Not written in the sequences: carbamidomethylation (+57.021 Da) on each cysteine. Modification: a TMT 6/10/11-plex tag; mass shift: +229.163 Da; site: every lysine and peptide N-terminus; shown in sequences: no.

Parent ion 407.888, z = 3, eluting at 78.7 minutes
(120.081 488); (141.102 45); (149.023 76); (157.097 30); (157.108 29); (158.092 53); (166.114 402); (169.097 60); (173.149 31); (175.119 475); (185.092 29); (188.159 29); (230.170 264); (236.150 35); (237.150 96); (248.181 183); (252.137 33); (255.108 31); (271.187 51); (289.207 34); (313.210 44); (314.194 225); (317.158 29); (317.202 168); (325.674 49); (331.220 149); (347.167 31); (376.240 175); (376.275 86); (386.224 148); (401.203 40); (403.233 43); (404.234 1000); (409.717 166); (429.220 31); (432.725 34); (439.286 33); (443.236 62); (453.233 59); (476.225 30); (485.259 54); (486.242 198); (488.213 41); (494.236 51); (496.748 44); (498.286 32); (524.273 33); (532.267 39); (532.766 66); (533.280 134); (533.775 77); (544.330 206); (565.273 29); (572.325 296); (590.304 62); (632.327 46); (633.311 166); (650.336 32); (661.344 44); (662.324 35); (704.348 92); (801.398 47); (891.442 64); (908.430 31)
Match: SSPAFGDRR 99%
Modifications: only the fixed ones; Molecular formula: C49[13C]4H85N16[15N]O16; Share of listed intensity explained: 79%; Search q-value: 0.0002; Protein match: Delta-aminolevulinic acid dehydratase (ALAD, P13716); Protein positions: 214-222; Organism: Homo sapiens
Peak assignments: 120.081 (Imm-F); 141.102 (internal PA-28); 157.097 (internal SP-28); 157.108 (y1-18); 158.092 (y1-17); 166.114 (y2^2+); 169.097 (internal PA); 175.119 (y1); 185.092 (internal SP); 230.170 (tag ion); 252.137 (y4^2+); 289.207 (a1); 313.210 (y2-18); 314.194 (y2-17); 317.158 (y5-17^2+); 317.202 (b1); 325.674 (y5^2+); 331.220 (y2); 376.240 (a2); 386.224 (b2-18); 401.203 (y7-17^2+); 404.234 (b2); 409.717 (y7^2+); 429.220 (y3-17); 453.233 (y8^2+); 476.225 (internal FGDR); 485.259 (y4-18); 486.242 (y4-17); 488.213 (internal PAFGD); 524.273 (b8^2+); 544.330 (a4); 572.325 (b4); 632.327 (y5-18); 633.311 (y5-17); 650.336 (y5); 704.348 (y6-17); 801.398 (y7-17); 891.442 (b7)

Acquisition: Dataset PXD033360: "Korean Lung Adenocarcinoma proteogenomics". The sample was obtained from Homo sapiens. Sample conditions: material: lung tissue; clinical group: never-smoker lung adenocarcinoma without EGFR or ALK alteration; extract: tryptic peptides, high-pH reversed-phase fraction, global proteome; fraction: 10. The sample was digested using trypsin. The spectra come from Q Exactive, and fragmentation was by HCD.